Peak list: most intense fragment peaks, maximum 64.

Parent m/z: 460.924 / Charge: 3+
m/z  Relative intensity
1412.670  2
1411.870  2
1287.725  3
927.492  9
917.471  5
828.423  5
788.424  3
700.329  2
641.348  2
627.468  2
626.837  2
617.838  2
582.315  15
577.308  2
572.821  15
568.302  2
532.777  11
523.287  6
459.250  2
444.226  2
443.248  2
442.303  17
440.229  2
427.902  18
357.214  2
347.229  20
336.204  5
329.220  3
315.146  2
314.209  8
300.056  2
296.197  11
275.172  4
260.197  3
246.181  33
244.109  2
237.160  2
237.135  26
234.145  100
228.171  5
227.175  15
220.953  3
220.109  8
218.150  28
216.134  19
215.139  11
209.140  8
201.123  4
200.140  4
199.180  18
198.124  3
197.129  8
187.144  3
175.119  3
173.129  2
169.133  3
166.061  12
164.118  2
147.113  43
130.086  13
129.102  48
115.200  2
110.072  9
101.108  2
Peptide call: VHVKEGERLDAK
Reliability: secure, 99%
Modifications: none; Molecular formula: C59H101N19O19; Monoisotopic mass: 1379.7521 Da; Explained intensity: 41%; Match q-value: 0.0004; Taxon: Homo sapiens; Order not fixed by the main ion series: G6-D10
Identified fragments: imm K (101.108); imm H (110.072); y1-H2O+ (129.102); y1-NH3+ (130.086); y1+ (147.113); y2-H2O+ (200.140); y2-NH3+ (201.123); a2+ (209.140); y2+ (218.150); b2+ (237.135); b3+ (336.204); internal-VKE (357.214); y11+++ (427.902); b8-H2O++ (459.250); y9++ (523.287); y10++ (572.821); b10++ (582.315); y11++ (641.348); y7+ (788.424); y8+ (917.471)

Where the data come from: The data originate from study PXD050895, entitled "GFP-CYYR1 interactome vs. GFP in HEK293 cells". Species of origin: Homo sapiens. Conditions of this sample: strain: HEK293; material: cell lysate; extract: GFP-Trap affinity pull-down. Protein cleavage by trypsin. Spectra were acquired by HCD fragmentation; the instrument was Q Exactive HF-X.